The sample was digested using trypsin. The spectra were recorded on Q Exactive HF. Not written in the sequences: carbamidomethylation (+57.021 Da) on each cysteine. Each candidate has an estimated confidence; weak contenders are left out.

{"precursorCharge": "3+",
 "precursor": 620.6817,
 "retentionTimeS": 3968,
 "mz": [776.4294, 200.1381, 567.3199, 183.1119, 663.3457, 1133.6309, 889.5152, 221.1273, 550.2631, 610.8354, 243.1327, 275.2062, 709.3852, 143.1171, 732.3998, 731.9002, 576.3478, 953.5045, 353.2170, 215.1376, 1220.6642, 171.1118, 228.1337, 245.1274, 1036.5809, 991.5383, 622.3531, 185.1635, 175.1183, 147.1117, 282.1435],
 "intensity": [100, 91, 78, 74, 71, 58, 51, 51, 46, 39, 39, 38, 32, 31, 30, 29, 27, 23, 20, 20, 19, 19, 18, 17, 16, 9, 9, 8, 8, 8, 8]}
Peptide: QVAVLESPFILLCDKK (very strong)
Molecular formula: C85H142N20O24S
Calculated monoisotopic mass: 1859.0227 Da
Precursor mass error: +0.3 ppm
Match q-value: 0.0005
Order not fixed by the main ion series: Q1-V2, A3-V4, L5-E6, C13-D14
Fragment annotation: 776.4294: y6 | 200.1381: a2 | 567.3199: y9++ | 663.3457: y5 | 1133.6309: y9 | 889.5152: y7 | 550.2631: y4 | 610.8354: y10++ | 243.1327: internal LE | 275.2062: y2 | 709.3852: b7-H2O | 143.1171: internal VA-CO | 732.3998: y12++ isotope | 731.9002: y12++ | 953.5045: b9-H2O | 215.1376: internal LE-CO | 1220.6642: y10 | 171.1118: internal VA | 228.1337: b2 | 245.1274: internal PF | 1036.5809: y8 | 622.3531: b6-H2O | 147.1117: y1 | 282.1435: b3-NH3